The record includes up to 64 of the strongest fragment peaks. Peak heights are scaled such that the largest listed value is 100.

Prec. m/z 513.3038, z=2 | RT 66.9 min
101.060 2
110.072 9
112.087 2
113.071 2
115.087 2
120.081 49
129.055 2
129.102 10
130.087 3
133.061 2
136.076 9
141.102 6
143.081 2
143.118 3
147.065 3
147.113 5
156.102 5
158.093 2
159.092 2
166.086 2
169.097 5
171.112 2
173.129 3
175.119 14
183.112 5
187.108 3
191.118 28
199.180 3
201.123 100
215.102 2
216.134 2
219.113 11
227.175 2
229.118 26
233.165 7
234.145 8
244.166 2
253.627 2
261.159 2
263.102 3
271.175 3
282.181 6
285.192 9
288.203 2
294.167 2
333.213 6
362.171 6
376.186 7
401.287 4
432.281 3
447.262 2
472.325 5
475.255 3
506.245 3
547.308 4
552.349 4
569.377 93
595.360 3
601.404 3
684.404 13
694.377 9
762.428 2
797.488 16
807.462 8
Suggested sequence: DIIDPAILR (70%) / DLIDPALLR (20%) / DILDPALLR (10%)
These differ only by I and L, which have the same mass.
Observed mass: 1024.593 Da
Assigned peaks, taking the likeliest candidate: R-NH3 immonium = 112.087; int(PA-CO) = 141.102; y1-NH3 = 158.093; int(PA) = 169.097; y1 = 175.119; int(II-CO) = 199.180; a2 = 201.123; int(II) = 227.175; b2 = 229.118; y2-NH3 = 271.175; int(PAI) = 282.181; y5^2+ = 285.192; y2 = 288.203; y3 = 401.287; y4 = 472.325; y5-NH3 = 552.349; y5 = 569.377; y6 = 684.404; y7 = 797.488

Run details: Derived from Drosophila melanogaster. Peptides were produced with trypsin as the protease. Setup: Q Exactive, HCD.